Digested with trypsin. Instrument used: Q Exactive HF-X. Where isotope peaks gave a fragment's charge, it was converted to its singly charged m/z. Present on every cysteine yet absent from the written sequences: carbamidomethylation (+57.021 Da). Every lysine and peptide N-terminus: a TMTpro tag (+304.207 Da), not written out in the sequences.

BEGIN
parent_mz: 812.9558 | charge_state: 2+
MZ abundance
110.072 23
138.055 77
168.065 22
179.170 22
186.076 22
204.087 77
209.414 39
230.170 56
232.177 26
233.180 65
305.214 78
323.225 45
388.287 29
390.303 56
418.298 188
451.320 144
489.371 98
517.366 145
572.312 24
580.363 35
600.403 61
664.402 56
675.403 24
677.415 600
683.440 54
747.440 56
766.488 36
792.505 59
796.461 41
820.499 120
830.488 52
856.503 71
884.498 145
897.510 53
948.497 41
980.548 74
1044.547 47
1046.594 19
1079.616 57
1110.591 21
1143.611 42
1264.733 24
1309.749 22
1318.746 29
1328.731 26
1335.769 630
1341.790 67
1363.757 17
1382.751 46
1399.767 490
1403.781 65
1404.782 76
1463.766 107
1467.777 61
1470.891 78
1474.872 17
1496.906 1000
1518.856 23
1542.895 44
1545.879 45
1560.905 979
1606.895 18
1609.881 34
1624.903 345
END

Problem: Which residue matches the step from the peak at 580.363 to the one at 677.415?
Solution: The two peaks differ by 97.052; this matches proline (P), residue mass 97.053.

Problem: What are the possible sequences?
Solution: LVM(+15.99)M(+15.99)HPEK
How sure: very high

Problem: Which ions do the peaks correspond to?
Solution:
y1: 451.320
y2: 580.363
y3: 677.415
b1: 418.298
b2: 517.366
b3: 664.402
b5: 948.497
y4-H2O: 796.461
y5-CH4SO: 897.510
y6-CH4SO: 1044.547
y7-CH4SO: 1143.611
b3-CH4SO: 600.403
b4-CH4SO: 747.440
b5-CH4SO: 884.498
b7-CH4SO: 1110.591
a1: 390.303
a2: 489.371
precursor: 1624.903
Imm-H: 110.072
cleaved tag: 305.214

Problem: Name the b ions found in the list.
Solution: b1, b2, b3 and b5.

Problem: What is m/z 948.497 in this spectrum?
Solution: That's b5 at m/z 948.497, in other words the first 5 residues (LVMMH), charge 1+.

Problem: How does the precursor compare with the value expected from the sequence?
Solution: The calculated m/z comes out at 812.9560, for an error of -0.2 ppm.

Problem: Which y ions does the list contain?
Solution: y1, y2 and y3.